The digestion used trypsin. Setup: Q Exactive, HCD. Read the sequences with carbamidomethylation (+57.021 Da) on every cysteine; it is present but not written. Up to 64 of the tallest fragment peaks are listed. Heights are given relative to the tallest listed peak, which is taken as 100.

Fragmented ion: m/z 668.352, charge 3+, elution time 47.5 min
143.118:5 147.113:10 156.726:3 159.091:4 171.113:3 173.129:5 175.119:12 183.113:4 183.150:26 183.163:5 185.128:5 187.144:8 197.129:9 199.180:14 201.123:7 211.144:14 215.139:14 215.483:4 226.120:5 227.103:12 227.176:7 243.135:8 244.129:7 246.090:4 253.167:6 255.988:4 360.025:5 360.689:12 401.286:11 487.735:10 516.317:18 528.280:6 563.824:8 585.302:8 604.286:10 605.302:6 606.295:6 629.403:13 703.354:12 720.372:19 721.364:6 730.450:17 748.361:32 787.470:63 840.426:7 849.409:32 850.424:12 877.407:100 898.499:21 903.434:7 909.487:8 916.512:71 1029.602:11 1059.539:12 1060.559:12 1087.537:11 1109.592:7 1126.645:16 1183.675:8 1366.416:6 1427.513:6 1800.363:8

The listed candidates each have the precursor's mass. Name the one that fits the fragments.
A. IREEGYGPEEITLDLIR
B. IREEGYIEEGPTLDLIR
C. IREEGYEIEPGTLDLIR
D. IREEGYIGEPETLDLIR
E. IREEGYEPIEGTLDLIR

E fits best. Count of matched b and y ions: 8 for A, 8 for B, 12 for C, 8 for D and 16 for E.

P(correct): 99%
Peak identities:
| m/z | ion |
|---|---|
| 877.407 | b7 |
| 916.512 | y8 |
| 787.470 | y7 |
| 849.409 | b15-H2O++ |
| 748.361 | b6 |
| 183.150 | internal PI-CO |
| 898.499 | y8-H2O |
| 720.372 | a6 |
| 516.317 | y4 |
| 730.450 | y6 |
| 1126.645 | y10 |
| 215.139 | internal TL |
| 199.180 | internal LI-CO |
| 211.144 | internal PI |
| 629.403 | y5 |
| 227.103 | internal EP |
| 175.119 | y1 |
| 1029.602 | y9 |
| 1087.537 | b9 |
| 401.286 | y3 |
| 487.735 | b8++ |
| 197.129 | internal TL-H2O |
| 563.824 | y10++ |
| 187.144 | internal TL-CO |
| 585.302 | b5 |
| 243.135 | internal IE |
| 227.176 | internal LI |
| 253.167 | b2-NH3 |
| 528.280 | b4 |